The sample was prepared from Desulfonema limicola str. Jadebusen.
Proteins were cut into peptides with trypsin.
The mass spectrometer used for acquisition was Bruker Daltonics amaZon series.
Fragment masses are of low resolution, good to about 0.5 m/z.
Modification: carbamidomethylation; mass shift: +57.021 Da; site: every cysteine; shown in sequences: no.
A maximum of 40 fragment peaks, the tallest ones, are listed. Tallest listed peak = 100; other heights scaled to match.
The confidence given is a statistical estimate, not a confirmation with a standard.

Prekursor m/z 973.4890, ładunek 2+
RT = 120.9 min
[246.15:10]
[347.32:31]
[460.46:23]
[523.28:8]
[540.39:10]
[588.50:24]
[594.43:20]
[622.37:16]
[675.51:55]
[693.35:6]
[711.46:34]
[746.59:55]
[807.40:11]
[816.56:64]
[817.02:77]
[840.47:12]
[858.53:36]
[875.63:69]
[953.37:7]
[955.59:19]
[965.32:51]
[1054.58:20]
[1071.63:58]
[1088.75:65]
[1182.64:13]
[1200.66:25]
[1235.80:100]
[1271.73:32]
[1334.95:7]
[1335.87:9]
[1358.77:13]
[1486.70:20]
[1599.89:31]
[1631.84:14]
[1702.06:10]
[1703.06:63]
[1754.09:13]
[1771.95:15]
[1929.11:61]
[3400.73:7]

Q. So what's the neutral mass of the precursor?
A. The m/z less the proton mass (1.00728), all multiplied by 2, is 1944.963 Da.

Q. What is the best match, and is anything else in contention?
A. AGDAPEAVFNVEASQITAR, probability 99%

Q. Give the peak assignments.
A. y11 (1235.80), y8 (875.63), y10 (1088.75), y15++ (816.56), y16 (1703.06), b11 (1071.63), y6 (675.51), y7 (746.59), b9 (858.53), b8 (711.46), b13 (1271.73), b16 (1599.89), y3 (347.32), b12 (1200.66), y5 (588.50), y4 (460.46), b7-H2O (594.43), b11-NH3 (1054.58), b15 (1486.70), b10-NH3 (955.59), b18 (1771.95), y15 (1631.84), b12-H2O (1182.64), b18-H2O (1754.09), b14 (1358.77), b9-H2O (840.47), y15-H2O++ (807.40), y2 (246.15), b6-H2O (523.28), y12 (1334.95), b8-H2O (693.35)

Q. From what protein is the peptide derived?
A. Desulfoferrodoxin (dfx, A0A975B5G4), residues 95 to 113.